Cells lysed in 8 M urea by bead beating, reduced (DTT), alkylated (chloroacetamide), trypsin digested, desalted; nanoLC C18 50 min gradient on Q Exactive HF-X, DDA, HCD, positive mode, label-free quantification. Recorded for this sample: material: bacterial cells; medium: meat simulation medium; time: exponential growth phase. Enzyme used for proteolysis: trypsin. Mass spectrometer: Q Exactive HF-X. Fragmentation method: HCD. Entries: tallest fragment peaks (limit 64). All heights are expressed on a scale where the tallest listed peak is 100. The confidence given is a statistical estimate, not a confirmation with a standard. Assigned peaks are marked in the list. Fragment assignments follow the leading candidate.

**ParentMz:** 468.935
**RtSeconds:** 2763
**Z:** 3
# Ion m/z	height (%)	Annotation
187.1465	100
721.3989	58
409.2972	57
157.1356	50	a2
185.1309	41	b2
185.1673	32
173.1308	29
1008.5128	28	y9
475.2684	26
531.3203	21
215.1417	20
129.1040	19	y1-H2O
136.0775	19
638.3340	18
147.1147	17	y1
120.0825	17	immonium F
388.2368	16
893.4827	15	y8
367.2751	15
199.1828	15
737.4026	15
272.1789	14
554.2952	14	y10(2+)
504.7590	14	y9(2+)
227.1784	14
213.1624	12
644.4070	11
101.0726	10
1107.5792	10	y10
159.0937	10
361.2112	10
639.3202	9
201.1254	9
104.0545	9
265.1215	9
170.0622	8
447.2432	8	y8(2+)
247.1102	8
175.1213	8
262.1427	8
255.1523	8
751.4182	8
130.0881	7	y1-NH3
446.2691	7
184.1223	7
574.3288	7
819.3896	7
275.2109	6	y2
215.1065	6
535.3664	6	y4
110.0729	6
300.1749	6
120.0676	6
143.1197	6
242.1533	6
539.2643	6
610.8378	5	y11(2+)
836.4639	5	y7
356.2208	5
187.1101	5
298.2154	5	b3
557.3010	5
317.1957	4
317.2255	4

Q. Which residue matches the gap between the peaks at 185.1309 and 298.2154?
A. It works out to 113.0845, which fits leucine or isoleucine (L/I) (residue mass 113.0841).

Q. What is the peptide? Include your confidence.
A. LAIVDGN[+0.9840]GEFLKK [0.95]

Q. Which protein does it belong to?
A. RNA-binding transcriptional accessory protein (C122C_1208, A0A9Q3SXN7, Leuconostoc gasicomitatum), residues 343 to 355.

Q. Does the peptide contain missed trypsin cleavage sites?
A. Count: 1. Location: after K12.

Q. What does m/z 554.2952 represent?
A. The annotation at m/z 554.2952 is y10(2+), which stands for the last 10 residues (VDGNGEFLKK), charge 2+.

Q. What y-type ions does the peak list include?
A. y1, y2, y4, y7, y8, y9, y10 and y11.